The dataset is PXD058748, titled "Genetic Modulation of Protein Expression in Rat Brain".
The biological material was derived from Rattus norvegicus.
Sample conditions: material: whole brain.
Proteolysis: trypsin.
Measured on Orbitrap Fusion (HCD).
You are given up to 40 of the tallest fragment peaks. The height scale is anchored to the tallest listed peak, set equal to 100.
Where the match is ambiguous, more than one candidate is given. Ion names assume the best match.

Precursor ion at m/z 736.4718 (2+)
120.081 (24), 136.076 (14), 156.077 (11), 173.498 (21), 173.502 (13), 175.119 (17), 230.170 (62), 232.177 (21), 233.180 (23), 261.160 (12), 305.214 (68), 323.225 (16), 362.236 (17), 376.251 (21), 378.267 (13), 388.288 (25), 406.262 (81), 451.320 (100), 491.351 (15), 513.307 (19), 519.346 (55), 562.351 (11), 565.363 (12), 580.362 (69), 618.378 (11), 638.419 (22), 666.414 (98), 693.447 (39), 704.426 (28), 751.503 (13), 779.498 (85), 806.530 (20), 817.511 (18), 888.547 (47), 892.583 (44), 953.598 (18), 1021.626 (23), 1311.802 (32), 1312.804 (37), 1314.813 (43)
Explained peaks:
F immonium	120.081
int(LF)	261.160
intact tag	305.214
a(1)	378.267
b(1)	406.262
y(1)	451.320
a(2)	491.351
b(2)	519.346
y(2)-18	562.351
y(2)	580.362
a(3)	638.419
b(3)	666.414
y(3)	693.447
a(4)	751.503
b(4)	779.498
y(4)	806.530
b(5)	892.583
y(5)	953.598
b(6)	1021.626
Best match: [+304.2071]-TLFLIEK[+304.2071] - low or [+304.2071]-TIFLLEK[+304.2071] - low
The I/L forms fit the peaks equally well.
Precursor neutral mass: 1470.929 Da